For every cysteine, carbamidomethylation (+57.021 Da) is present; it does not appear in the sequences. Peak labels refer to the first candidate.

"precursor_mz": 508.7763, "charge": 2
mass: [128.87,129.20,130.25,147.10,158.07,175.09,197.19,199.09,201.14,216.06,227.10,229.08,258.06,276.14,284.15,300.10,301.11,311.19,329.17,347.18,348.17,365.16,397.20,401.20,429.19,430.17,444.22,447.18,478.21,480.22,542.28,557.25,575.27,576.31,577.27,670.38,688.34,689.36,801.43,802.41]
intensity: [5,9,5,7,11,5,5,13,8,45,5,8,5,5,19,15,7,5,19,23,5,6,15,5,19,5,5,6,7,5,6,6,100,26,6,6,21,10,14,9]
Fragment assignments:
147.10  y1+
276.14  y2+
347.18  y3+
478.21  y4+
575.27  y5+
688.34  y6+
801.43  y7+
401.20  y7++
216.06  b2+
329.17  b3+
258.06  y2-H2O+
557.25  y5-H2O+
199.09  b2-NH3+
311.19  b3-H2O+
576.31  y5+ isotope
689.36  y6+ isotope
802.41  y7+ isotope
Candidates:
1. TNLLPMAEK: high
Theoretical neutral mass: 1015.5372 Da
Error: +0.8 ppm
Backbone bonds with an ion: 7 of 8
Organism: Trichodesmium erythraeum
Precursor neutral mass: 1015.538 Da
Residues whose order the peaks leave open: T1-N2

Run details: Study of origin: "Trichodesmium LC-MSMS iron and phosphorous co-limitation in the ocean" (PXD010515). The analysed material came from Trichodesmium erythraeum IMS101. Sample details: strain: IMS101. The digesting enzyme was trypsin. MS/MS acquired on Orbitrap Fusion. The fragment scans are low resolution (about ±0.5 m/z).